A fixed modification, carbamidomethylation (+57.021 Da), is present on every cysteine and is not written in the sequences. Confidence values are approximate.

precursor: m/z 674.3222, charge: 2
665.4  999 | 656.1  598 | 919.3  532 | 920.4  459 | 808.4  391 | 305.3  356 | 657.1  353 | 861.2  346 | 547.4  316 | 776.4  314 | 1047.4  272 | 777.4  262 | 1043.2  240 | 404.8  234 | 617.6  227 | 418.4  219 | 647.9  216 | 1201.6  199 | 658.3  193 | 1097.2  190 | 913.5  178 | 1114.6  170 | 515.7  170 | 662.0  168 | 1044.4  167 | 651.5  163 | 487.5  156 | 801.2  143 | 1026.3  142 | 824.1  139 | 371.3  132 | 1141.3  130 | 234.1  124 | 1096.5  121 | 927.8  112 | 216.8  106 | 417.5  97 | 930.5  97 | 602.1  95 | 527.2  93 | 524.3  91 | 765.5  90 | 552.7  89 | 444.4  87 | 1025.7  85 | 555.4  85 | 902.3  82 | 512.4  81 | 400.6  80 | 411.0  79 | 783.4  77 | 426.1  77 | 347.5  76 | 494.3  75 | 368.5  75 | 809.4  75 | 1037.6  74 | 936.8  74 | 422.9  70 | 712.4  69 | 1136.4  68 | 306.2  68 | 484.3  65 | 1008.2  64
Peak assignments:
y2: 234.1
y3: 305.3
y4: 418.4
y5: 547.4
y7: 776.4
y8: 919.3
y9: 1047.4
y9++: 524.3
y11++: 617.6
b8: 801.2
b9: 930.5
b11: 1114.6
b12: 1201.6
b6-NH3: 555.4
b8-H2O: 783.4
b9-NH3: 913.5
b11-H2O: 1096.5
p-H2O++: 665.4
Possible peptides:
  GGGEQE(me)TQELASK [90%]
Calculated monoisotopic mass: 1346.6314 Da; Mass error: -1.1 ppm; Bonds covered: 9 of 12; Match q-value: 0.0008; Protein's organism: Homo sapiens; Measured neutral mass: 1346.630 Da; Order not fixed by the main ion series: G3-E4, T7-Q8

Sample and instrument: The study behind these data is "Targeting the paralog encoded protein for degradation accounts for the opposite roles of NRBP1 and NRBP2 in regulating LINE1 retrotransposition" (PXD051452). Organism: Homo sapiens. CHAPS lysis, anti-NRBP1/2 or IgG immunoprecipitation on Protein G Dynabeads, 4–12% Bis-Tris gel, in-gel trypsin digestion; nanoLC C18 on LTQ Orbitrap XL (TOP5) or Orbitrap Elite (TOP25), data-dependent acquisition. Experimental condition: strain: MCF-7; material: cells; extract: immunoprecipitate, in-gel trypsin digest. The digesting enzyme was trypsin. The fragment scans are low resolution (about ±0.5 m/z).